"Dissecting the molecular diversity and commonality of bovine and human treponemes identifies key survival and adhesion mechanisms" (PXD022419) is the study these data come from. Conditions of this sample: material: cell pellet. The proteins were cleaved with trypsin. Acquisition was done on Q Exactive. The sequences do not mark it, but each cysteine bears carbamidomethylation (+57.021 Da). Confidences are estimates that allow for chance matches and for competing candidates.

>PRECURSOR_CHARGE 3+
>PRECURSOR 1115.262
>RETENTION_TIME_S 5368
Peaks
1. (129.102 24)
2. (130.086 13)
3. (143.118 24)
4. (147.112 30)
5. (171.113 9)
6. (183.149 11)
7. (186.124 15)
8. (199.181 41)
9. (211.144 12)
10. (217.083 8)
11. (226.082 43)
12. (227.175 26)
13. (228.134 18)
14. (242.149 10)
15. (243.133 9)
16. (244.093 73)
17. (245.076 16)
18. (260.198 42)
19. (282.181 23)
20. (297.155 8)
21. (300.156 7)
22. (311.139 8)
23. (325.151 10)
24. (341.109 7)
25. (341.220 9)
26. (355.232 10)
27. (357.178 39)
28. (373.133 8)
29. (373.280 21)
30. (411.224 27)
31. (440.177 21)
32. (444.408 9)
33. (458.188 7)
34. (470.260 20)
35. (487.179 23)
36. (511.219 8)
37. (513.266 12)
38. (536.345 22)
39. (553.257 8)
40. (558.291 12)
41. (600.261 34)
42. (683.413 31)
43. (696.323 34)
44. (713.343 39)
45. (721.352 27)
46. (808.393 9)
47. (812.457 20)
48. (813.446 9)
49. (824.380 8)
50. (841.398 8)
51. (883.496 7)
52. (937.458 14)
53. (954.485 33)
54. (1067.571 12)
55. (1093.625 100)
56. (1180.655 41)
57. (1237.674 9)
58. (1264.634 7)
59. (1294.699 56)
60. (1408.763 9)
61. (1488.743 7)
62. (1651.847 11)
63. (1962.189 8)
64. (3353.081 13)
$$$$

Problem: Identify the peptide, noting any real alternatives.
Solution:
  IINENEIQLLGIENVDELNSPLAEFYILK 98%

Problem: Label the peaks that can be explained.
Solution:
1093.625 → y9
244.093 → int. NE
1294.699 → y11
226.082 → int. NE-H2O
260.198 → y2
199.181 → a2
1180.655 → b10
713.343 → b6
357.178 → int. INE
696.323 → b6-NH3
954.485 → b8
683.413 → y5
147.112 → y1
721.352 → int. PLAEFY
411.224 → int. PLAE
227.175 → b2
143.118 → int. LG-CO
129.102 → y1-H2O
282.181 → int. PLA
487.179 → int. NENE
536.345 → y4
373.280 → y3
440.177 → int. EFY
470.260 → b4
812.457 → y6
228.134 → int. IN
245.076 → int. DE
937.458 → b8-NH3
130.086 → y1-NH3
1067.571 → b9
558.291 → int. PLAEF
211.144 → int. PL
183.149 → int. PL-CO
1651.847 → y14
242.149 → int. IQ
355.232 → int. IQL
1237.674 → b11
243.133 → int. EI
171.113 → int. LG
341.220 → b3
311.139 → int. FY
217.083 → int. DE-CO
511.219 → int. AEFY
373.133 → int. ENE
458.188 → int. ENVD
300.156 → int. GIE
883.496 → y7

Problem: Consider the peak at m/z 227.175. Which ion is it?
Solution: For m/z 227.175, the assignment is b2: the first 2 residues (II), charge 1+.